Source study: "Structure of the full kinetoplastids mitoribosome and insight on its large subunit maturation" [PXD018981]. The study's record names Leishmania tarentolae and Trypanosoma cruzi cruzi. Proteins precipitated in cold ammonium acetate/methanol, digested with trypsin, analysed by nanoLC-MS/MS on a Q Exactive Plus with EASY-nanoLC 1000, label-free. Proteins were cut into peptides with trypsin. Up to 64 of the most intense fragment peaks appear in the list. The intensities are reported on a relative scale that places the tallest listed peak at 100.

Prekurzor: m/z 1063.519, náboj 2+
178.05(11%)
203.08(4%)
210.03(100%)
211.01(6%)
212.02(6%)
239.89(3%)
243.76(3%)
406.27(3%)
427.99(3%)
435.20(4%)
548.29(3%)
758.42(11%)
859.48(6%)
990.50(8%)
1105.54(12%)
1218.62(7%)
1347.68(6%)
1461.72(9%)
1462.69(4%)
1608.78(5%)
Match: AMLTTFNEIDMTPLIEMR
Estimated probability: 0.99
Other contenders: none close
Calculated mass: 2125.0258 Da
Matched intensity: 35%
Cleavages seen: 11 of 17
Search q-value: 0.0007
Measured neutral mass: 2125.023 Da
Peptide ends: one end was not made by the enzyme
Order not shown by the fragments: A1-M2, L3-T5, P13-L14, E16-R18
Fragment annotation: 203.08: b2; 435.20: y3; 548.29: y4; 758.42: y6; 859.48: y7; 990.50: y8; 1105.54: y9; 1218.62: y10; 1347.68: y11; 1461.72: y12; 1608.78: y13